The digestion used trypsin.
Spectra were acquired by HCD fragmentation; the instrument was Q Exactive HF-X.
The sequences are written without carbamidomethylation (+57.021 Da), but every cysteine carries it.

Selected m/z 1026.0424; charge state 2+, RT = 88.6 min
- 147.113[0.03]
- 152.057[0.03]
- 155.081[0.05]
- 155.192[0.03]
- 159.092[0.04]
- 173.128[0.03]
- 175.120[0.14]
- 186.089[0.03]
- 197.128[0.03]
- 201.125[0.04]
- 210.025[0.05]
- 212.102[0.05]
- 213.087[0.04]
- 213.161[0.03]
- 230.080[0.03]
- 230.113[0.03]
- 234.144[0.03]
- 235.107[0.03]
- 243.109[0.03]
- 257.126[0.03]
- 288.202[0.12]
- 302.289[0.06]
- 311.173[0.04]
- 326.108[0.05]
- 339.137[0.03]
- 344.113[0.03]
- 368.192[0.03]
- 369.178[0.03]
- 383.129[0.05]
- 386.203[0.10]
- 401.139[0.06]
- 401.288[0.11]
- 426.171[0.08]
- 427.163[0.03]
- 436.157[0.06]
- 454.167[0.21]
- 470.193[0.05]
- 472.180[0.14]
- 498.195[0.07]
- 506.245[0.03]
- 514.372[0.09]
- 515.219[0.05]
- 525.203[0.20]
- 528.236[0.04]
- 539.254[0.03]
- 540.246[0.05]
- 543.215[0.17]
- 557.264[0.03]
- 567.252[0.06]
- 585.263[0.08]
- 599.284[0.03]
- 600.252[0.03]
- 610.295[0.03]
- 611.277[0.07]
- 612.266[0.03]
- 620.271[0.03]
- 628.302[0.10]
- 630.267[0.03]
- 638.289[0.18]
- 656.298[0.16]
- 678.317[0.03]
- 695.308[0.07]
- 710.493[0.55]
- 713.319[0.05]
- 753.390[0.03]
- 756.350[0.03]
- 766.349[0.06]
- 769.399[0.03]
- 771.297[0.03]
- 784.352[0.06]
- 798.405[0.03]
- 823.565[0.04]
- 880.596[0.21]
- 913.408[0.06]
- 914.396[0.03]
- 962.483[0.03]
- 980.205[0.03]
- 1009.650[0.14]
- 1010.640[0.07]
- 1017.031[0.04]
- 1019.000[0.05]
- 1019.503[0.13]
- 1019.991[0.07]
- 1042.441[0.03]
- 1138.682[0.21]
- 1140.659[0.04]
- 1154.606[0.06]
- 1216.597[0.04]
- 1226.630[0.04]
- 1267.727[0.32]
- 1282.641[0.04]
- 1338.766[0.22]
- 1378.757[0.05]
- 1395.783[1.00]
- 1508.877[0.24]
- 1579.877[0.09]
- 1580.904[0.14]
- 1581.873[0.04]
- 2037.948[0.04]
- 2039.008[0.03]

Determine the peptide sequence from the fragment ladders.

For the precursor at m/z 1026.0424 in charge state 2+, the neutral mass is 2050.070 Da.

y series read C-terminus first; origin at water plus a proton (19.018):
y1 175.120: +156.102 = R
y2 288.202: +113.082 = L/I
y3 401.288: +113.086 = L/I
y4 514.372: +113.084 = L/I
y6 710.493: +196.121 = perhaps P + V (order unknown)
y7 823.565: +113.072 = L/I
y8 880.596: +57.031 = G
y9 1009.650: +129.054 = E
y10 1138.682: +129.032 = E
y11 1267.727: +129.045 = E
y12 1338.766: +71.039 = A
y13 1395.783: +57.017 = G
y14 1508.877: +113.094 = L/I
Final y -> MH+: 542.20 = a gap of unknown composition

Series: b; read from: N-terminus; start: a proton (1.007):
b 186.089: +185.082 = perhaps A + N, or G + Q (order unknown)
b 243.109: +57.020 = G
b 472.180: +229.071 = perhaps D + N (order unknown)
b 543.215: +71.035 = A
b 656.298: +113.083 = L/I
b 713.319: +57.021 = G
b 784.352: +71.033 = A
b 913.408: +129.056 = E
b 1042.441: +129.033 = E

From these steps alone: {185.082}G{229.071}ALGAEEEGL{196.121}LLLR. Mass does not tell L from I, so L stands for either.

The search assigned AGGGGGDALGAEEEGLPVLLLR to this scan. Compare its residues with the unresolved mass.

185.082 Da is AGG, whose residues add up to 185.080.
229.071 Da is GGD, whose residues add up to 229.070.
196.121 Da is PV, whose residues add up to 196.121.
Whole peptide: calculated 2050.069 Da, measured 2050.070.

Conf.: high, 99%
Peak identities: {"y1+": 175.120, "b3+": 186.089, "int(PV)": 197.128, "int(VL)": 213.161, "int(GGD)": 230.080, "b4+": 243.109, "y2+": 288.202, "b6-H2O+": 339.137, "y3+": 401.288, "b7-H2O+": 454.167, "b7+": 472.180, "y4+": 514.372, "a8+": 515.219, "b8-H2O+": 525.203, "b8+": 543.215, "a9+": 628.302, "b9-H2O+": 638.289, "b9+": 656.298, "b10-H2O+": 695.308, "y6+": 710.493, "b10+": 713.319, "b11-H2O+": 766.349, "b11+": 784.352, "y7+": 823.565, "y8+": 880.596, "b12+": 913.408, "y9+": 1009.650, "precursor-H2O++": 1017.031, "b13+": 1042.441, "y10+": 1138.682, "y11+": 1267.727, "y12+": 1338.766, "y13-NH3+": 1378.757, "y13+": 1395.783, "y14+": 1508.877}